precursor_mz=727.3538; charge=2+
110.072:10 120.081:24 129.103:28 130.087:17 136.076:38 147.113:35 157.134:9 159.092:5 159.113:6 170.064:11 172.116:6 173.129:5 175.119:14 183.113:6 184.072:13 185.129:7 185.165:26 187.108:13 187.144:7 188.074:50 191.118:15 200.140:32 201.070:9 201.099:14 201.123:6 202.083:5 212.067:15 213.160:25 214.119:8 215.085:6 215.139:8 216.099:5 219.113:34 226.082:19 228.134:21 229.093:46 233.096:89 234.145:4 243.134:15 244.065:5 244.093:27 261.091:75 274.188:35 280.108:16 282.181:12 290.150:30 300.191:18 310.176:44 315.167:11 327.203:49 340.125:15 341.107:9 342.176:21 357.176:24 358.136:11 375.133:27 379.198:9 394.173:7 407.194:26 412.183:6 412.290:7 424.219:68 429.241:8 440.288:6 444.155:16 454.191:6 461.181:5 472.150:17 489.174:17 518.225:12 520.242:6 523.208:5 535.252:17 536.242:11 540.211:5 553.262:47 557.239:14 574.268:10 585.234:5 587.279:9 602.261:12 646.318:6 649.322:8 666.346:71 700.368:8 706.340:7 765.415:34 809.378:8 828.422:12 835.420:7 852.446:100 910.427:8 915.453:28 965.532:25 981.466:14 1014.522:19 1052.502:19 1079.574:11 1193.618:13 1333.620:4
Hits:
  MENNLSVLENYK (prob. 99%)
Formula: C62H100N16O22S
Monoisotopic mass: 1452.6919 Da
Precursor error: +0.8 ppm
Matched intensity: 66%
Source protein: Uncharacterized protein LOC118274608 (LOC118274608, A0A9R0EPW5)
Residues: 971-982
Annotated peaks: 852.446: y7 | 233.096: a2 | 261.091: b2 | 666.346: y5 | 424.219: y3 | 553.262: y4 | 229.093: int(NN) | 310.176: y2 | 136.076: imm(Y) | 147.113: y1 | 765.415: y6 | 200.140: int(NL-CO) | 129.103: y1-H2O | 375.133: b3 | 244.093: int(EN) | 407.194: y3-NH3 | 185.165: int(VL-CO) | 213.160: int(VL) | 965.532: y8 | 357.176: int(LEN) | 342.176: int(NNL) | 228.134: int(NL) | 226.082: int(EN-H2O) | 300.191: int(LSV) | 489.174: b4 | 130.087: y1-NH3 | 472.150: b4-NH3 | 535.252: y4-H2O | 243.134: int(LE) | 340.125: int(ENN-H2O) | 201.099: int(NN-CO) | 1193.618: y10 | 187.108: int(SV) | 602.261: b5 | 282.181: int(LSV-H2O) | 1079.574: y9 | 358.136: int(ENN) | 315.167: int(NLS) | 574.268: a5 | 649.322: y5-NH3 | 215.139: int(LE-CO) | 835.420: y7-NH3 | 520.242: int(LENY) | 159.113: int(SV-CO) | 201.123: int(LS) | 183.113: int(LS-H2O) | 585.234: b5-NH3 | 173.129: int(LS-CO) | 216.099: int(EN-CO) | 461.181: a4

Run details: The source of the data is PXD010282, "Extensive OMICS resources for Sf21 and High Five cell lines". The study's record names Spodoptera frugiperda and Trichoplusia ni. Sample details: strain: Sf21; material: cells; extract: tryptic peptides, high pH reversed-phase prefractionated; method: MaxQuant Andromeda peak list, HCD FTMS. Digest: trypsin. Charge deconvolution was applied to those fragments whose charge was readable.